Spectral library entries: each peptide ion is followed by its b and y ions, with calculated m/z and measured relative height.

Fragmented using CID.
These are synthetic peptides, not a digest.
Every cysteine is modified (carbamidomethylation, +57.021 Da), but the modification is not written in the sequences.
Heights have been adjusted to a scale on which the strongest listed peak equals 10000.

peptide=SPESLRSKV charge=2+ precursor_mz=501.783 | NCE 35
(185.092) 1266 <b2>
(245.161) 51 <y4²⁺>
(246.181) 180 <y2>
(301.703) 3 <y5²⁺>
(314.135) 1434 <b3>
(333.213) 615 <y3>
(335.680) 39 <b6²⁺>
(345.219) 171 <y6²⁺>
(379.196) 76 <b7²⁺>
(401.167) 2208 <b4>
(409.740) 1932 <y7²⁺>
(443.243) 10000 <b8²⁺>
(458.267) 6304 <y8²⁺>
(489.314) 1203 <y4>
(514.251) 138 <b5>
(602.398) 1420 <y5>
(670.352) 1276 <b6>
(689.430) 4800 <y6>
(757.384) 631 <b7>
(818.473) 2476 <y7>
(885.479) 390 <b8>
(915.526) 69 <y8>

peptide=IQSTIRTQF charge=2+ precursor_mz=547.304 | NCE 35
(166.086) 232 <y1>
(242.150) 3542 <b2>
(276.150) 186 <y4²⁺>
(294.145) 251 <y2>
(329.182) 637 <b3>
(350.211) 16 <b6²⁺>
(383.216) 29 <y6²⁺>
(395.193) 482 <y3>
(400.735) 166 <b7²⁺>
(426.732) 16 <y7²⁺>
(430.230) 260 <b4>
(464.764) 3569 <b8²⁺>
(490.762) 573 <y8²⁺>
(551.294) 68 <y4>
(664.378) 908 <y5>
(699.415) 814 <b6>
(765.425) 1169 <y6>
(800.462) 482 <b7>
(852.457) 10000 <y7>
(928.521) 280 <b8>
(980.516) 77 <y8>

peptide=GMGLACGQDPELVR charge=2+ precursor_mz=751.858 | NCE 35
(246.091) 524 <b3>
(274.187) 666 <y2>
(359.175) 549 <b4>
(387.271) 863 <y3>
(430.212) 1234 <b5>
(457.241) 45 <y8²⁺>
(516.314) 291 <y4>
(537.256) 726 <y9²⁺>
(572.774) 1444 <y10²⁺>
(590.242) 1422 <b6>
(613.367) 10000 <y5>
(629.316) 1147 <y11²⁺>
(647.264) 311 <b7>
(657.827) 2891 <y12²⁺>
(723.347) 278 <y13²⁺>
(728.394) 3914 <y6>
(775.323) 733 <b8>
(856.452) 1409 <y7>
(890.349) 4712 <b9>
(913.474) 7007 <y8>
(987.402) 56 <b10>
(1073.504) 7993 <y9>
(1116.445) 575 <b11>
(1144.542) 5552 <y10>
(1229.529) 704 <b12>
(1257.626) 93 <y11>
(1314.647) 256 <y12>
(1328.597) 1809 <b13>

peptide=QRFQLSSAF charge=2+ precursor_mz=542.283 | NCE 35
(166.086) 1575 <y1>
(237.123) 1707 <y2>
(280.651) 20 <b4²⁺>
(285.167) 638 <b2>
(324.155) 925 <y3>
(337.193) 106 <b5²⁺>
(380.709) 354 <b6²⁺>
(411.187) 1986 <y4>
(424.225) 1260 <b7²⁺>
(432.235) 344 <b3>
(459.743) 10000 <b8²⁺>
(478.253) 22 <y8²⁺>
(524.271) 3479 <y5>
(560.294) 1533 <b4>
(652.330) 212 <y6>
(673.378) 3840 <b5>
(760.410) 2498 <b6>
(799.398) 758 <y7>
(847.442) 2294 <b7>
(918.479) 3372 <b8>
(955.500) 48 <y8>

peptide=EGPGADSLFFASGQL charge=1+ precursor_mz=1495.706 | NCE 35
(475.251) 159 <y5>
(527.210) 391 <b6>
(614.242) 26 <b7>
(622.320) 1202 <y6>
(727.326) 1289 <b8>
(769.388) 3635 <y7>
(874.394) 3479 <b9>
(882.472) 867 <y8>
(969.504) 1323 <y9>
(1021.463) 4434 <b10>
(1084.531) 519 <y10>
(1092.500) 6484 <b11>
(1155.568) 495 <y11>
(1179.532) 3989 <b12>
(1212.589) 209 <y12>
(1236.553) 1780 <b13>
(1309.642) 9468 <y13>
(1364.612) 10000 <b14>
(1366.664) 715 <y14>

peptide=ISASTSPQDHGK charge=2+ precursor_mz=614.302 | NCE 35
(201.123) 561 <b2>
(204.134) 546 <y2>
(272.160) 287 <b3>
(341.169) 3081 <y6²⁺>
(341.193) 3081 <y3>
(359.193) 662 <b4>
(384.685) 350 <y7²⁺>
(435.209) 670 <y8²⁺>
(456.220) 931 <y4>
(460.240) 435 <b5>
(478.725) 2720 <y9²⁺>
(514.244) 10000 <y10²⁺>
(547.272) 461 <b6>
(557.760) 8652 <y11²⁺>
(584.279) 412 <y5>
(644.325) 22 <b7>
(681.331) 9258 <y6>
(768.363) 7251 <y7>
(772.384) 215 <b8>
(869.411) 4597 <y8>
(887.411) 1271 <b9>
(956.443) 3613 <y9>
(1024.469) 1375 <b10>
(1027.480) 2200 <y10>
(1081.491) 417 <b11>
(1114.512) 671 <y11>

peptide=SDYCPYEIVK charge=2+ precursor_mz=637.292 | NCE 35
(203.066) 133 <b2>
(246.181) 205 <y2>
(326.189) 5 <y5²⁺>
(359.265) 372 <y3>
(366.130) 1086 <b3>
(374.716) 20 <y6²⁺>
(454.731) 584 <y7²⁺>
(488.308) 283 <y4>
(526.160) 2428 <b4>
(536.263) 6650 <y8²⁺>
(593.776) 178 <y9²⁺>
(623.213) 66 <b5>
(651.371) 169 <y5>
(748.424) 10000 <y6>
(786.276) 168 <b6>
(908.455) 3879 <y7>
(915.319) 307 <b7>
(1028.403) 356 <b8>
(1071.518) 838 <y8>
(1127.471) 818 <b9>
(1186.545) 6 <y9>

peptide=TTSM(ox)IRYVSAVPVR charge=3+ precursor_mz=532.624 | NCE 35
(175.119) 1432 <y1>
(186.124) 146 <y3²⁺>
(203.103) 468 <b2>
(271.176) 302 <y5²⁺>
(274.187) 347 <y2>
(290.135) 510 <b3>
(314.692) 538 <y6²⁺>
(353.681) 339 <b6²⁺>
(364.227) 214 <y7²⁺>
(371.240) 3857 <y3>
(435.213) 706 <b7²⁺>
(437.170) 333 <b4>
(445.758) 2043 <y8²⁺>
(470.309) 1039 <y4>
(484.747) 3591 <b8²⁺>
(523.809) 5259 <y9²⁺>
(528.263) 30 <b9²⁺>
(541.346) 1300 <y5>
(550.254) 317 <b5>
(563.782) 1206 <b10²⁺>
(580.351) 782 <y10²⁺>
(613.316) 1765 <b11²⁺>
(628.378) 4897 <y6>
(661.842) 1305 <b12²⁺>
(697.385) 10000 <y12²⁺>
(706.355) 2363 <b6>
(711.376) 307 <b13²⁺>
(727.446) 450 <y7>
(747.909) 423 <y13²⁺>
(869.419) 543 <b7>
(890.509) 456 <y8>
(968.487) 355 <b8>
(1055.519) 17 <b9>
(1126.556) 189 <b10>
(1225.625) 50 <b11>

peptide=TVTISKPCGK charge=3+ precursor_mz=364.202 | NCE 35
(147.113) 24 <y1>
(182.586) 2 <y3²⁺>
(201.123) 2344 <b2>
(204.134) 13 <y2>
(231.112) 36 <y4²⁺>
(295.160) 34 <y5²⁺>
(302.171) 169 <b3>
(315.695) 77 <b6²⁺>
(338.676) 439 <y6²⁺>
(364.165) 1 <y3>
(364.221) 1 <b7²⁺>
(395.218) 595 <y7²⁺>
(415.255) 49 <b4>
(444.236) 15 <b8²⁺>
(445.742) 10000 <y8²⁺>
(461.218) 162 <y4>
(472.747) 39 <b9²⁺>
(495.276) 211 <y9²⁺>
(502.287) 59 <b5>
(589.313) 10 <y5>
(630.382) 6 <b6>
(676.345) 118 <y6>